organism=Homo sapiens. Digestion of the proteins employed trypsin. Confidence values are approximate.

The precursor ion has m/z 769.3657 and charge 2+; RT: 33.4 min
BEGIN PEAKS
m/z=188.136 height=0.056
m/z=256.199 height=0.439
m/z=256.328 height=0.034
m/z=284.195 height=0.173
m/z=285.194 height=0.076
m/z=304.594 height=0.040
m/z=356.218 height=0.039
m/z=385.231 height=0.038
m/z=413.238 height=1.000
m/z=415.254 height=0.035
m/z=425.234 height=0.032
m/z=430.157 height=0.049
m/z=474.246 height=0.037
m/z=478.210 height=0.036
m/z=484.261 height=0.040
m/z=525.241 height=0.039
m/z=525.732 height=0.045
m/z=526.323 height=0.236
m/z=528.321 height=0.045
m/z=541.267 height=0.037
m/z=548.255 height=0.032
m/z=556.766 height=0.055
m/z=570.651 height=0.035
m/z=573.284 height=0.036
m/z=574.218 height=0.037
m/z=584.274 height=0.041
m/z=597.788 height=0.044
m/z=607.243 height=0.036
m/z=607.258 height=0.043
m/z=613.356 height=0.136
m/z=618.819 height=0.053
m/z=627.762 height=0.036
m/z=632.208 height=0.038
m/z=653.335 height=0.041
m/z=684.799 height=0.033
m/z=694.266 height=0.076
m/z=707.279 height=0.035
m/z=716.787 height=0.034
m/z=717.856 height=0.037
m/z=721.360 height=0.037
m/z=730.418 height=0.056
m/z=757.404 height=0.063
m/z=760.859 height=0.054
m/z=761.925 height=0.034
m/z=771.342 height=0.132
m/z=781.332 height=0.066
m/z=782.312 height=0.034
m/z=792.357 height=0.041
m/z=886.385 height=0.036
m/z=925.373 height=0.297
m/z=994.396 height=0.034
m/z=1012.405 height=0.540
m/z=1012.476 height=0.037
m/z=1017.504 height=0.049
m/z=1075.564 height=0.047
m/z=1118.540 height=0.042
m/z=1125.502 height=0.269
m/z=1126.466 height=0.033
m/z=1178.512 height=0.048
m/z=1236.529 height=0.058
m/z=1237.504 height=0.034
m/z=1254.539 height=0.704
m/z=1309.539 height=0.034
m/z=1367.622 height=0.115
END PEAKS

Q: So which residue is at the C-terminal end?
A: Lysine, i.e. K.

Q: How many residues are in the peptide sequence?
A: 14 residues long.

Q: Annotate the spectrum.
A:
256.199 a2
284.195 b2
356.218 internal-LEL
413.238 b3
478.210 y4
526.323 b4
607.258 y5
613.356 b5
627.762 y12++
757.404 b7
760.859 p-NH3++
781.332 y7
925.373 y9
994.396 y10-H2O
1012.405 y10
1125.502 y11
1236.529 y12-H2O
1237.504 y12-NH3
1254.539 y12
1367.622 y13

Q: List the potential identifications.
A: (+57.02)-ILELSGSSSEDSEK, 85%

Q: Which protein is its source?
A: DNA-dependent protein kinase catalytic subunit (PRKDC, P78527), residues 3359 to 3372.

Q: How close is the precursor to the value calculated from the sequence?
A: Against the calculated m/z of 769.3650, the error is +0.9 ppm.

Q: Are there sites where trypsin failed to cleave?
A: None present.

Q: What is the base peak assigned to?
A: It is b3 at m/z 413.238: the first 3 residues (ILE), charge 1+.